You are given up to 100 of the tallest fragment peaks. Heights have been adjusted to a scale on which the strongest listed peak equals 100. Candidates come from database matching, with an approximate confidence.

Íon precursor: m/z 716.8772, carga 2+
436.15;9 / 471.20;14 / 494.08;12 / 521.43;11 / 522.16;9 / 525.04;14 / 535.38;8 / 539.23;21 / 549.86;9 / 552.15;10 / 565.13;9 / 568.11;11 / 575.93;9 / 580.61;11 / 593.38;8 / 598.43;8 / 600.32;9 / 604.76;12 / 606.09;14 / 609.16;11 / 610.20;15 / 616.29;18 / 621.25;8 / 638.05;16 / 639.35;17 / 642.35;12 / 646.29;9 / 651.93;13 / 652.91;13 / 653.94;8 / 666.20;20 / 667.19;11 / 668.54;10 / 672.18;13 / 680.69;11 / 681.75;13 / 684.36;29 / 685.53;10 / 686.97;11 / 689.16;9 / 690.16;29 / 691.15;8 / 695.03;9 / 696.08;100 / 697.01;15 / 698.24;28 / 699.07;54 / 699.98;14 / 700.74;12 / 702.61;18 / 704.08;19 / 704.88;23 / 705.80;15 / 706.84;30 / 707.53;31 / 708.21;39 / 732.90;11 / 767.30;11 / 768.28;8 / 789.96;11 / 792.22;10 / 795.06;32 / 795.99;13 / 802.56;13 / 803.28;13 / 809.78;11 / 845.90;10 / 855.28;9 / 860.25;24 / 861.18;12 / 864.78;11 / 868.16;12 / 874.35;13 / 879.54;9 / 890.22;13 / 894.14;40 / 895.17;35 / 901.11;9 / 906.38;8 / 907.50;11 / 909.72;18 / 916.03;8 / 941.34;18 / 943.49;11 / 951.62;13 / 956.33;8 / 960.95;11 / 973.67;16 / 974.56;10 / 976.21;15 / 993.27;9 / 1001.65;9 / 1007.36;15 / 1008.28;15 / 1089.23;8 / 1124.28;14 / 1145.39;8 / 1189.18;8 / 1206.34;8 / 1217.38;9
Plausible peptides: {"LLAQLVETEM(ox)NR": "90%"}
Calculated monoisotopic mass: 1431.7392 Da | Precursor error: +0.5 ppm | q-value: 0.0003
Interpreted peaks: 894.14 y7; 795.06 y6; 707.53 parent-18(2+); 539.23 b5; 666.20 y5; 1007.36 y8; 795.99 y6 isotope; 868.16 b8; 667.19 y5 isotope; 767.30 b7; 565.13 y4; 436.15 y3; 522.16 b5-17; 1206.34 y10; 621.25 b6-17

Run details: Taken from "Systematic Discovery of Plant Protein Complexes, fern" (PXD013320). Material from Ceratopteris richardii was analysed. Sample conditions: run type: fraction series; material: frond extract; extract: native extract, size exclusion chromatography. Cleaved with trypsin. The measurements were made on Orbitrap Fusion. Expect fragment mass errors of up to 0.5 m/z.